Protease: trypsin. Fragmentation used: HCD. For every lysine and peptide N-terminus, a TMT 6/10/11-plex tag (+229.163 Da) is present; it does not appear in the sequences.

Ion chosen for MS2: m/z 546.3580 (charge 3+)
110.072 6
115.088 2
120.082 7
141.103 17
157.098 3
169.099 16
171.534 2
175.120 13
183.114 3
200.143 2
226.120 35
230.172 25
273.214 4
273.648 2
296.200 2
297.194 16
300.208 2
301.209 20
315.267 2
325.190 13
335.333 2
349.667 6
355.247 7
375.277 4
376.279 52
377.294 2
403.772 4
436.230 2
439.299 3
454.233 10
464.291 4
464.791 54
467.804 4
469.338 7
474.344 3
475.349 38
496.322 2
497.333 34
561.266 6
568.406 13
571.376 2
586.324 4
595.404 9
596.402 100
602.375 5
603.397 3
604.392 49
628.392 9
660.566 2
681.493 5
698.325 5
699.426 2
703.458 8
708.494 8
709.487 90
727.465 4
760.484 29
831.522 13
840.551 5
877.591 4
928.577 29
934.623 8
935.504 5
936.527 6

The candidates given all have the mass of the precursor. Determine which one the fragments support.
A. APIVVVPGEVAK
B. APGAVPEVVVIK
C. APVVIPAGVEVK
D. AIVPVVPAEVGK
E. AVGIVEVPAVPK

The peptide is APVVIPAGVEVK (C).

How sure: almost certain, 99%
Fragment assignments: {"596.402": "b4", "709.487": "b5", "464.791": "y7²⁺", "376.279": "y1", "604.392": "y3", "475.349": "y2", "226.120": "int. PAG", "497.333": "b3", "928.577": "y7", "760.484": "y5", "230.172": "whole tag", "301.209": "b1", "141.103": "int. PA-CO", "169.099": "int. PA", "568.406": "a4", "325.190": "int. PAGV", "831.522": "y6", "454.233": "int. PAGVE", "703.458": "y4", "469.338": "a3", "681.493": "a5", "273.214": "a1", "157.098": "int. GV", "296.200": "int. PVV"}